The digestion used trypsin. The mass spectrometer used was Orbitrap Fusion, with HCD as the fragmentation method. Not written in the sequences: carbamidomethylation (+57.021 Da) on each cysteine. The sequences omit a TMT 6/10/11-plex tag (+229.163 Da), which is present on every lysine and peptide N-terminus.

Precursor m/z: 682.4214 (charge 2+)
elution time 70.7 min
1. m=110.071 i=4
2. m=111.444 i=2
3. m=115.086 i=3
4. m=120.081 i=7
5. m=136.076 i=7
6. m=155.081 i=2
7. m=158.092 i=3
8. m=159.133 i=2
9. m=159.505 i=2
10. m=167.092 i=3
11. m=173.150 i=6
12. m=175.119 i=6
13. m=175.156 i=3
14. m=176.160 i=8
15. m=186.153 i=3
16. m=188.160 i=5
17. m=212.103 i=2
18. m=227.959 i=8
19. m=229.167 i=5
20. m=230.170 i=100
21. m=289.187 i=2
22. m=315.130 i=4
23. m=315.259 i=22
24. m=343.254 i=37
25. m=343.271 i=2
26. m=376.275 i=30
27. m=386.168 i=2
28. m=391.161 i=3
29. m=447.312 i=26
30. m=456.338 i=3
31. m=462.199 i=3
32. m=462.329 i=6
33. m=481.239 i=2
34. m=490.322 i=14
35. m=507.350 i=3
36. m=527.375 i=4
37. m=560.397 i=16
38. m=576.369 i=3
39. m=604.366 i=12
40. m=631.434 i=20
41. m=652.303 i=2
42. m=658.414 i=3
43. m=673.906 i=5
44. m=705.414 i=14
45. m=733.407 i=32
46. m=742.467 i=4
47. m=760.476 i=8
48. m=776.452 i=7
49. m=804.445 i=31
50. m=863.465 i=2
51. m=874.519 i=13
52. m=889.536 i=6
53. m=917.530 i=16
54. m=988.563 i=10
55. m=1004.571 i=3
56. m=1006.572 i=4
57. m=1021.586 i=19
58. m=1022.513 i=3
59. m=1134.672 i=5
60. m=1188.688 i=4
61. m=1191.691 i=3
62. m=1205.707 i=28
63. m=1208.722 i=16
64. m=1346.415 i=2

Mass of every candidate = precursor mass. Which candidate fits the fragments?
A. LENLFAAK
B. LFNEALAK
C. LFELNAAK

LFNEALAK, choice B.

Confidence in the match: 0.99
Labelled peaks: 376.275 y1, 447.312 y2, 560.397 y3, 631.434 y4, 760.476 y5, 874.519 y6, 1021.586 y7, 343.254 b1, 490.322 b2, 604.366 b3, 733.407 b4, 804.445 b5, 917.530 b6, 988.563 b7, 742.467 y5-H2O, 315.259 a1, 462.329 a2, 576.369 a3, 705.414 a4, 776.452 a5, 889.536 a6, 673.906 precursor-NH3++, 315.130 int(NEA), 391.161 int(FNE), 462.199 int(FNEA), 120.081 immonium F, 230.170 cleaved tag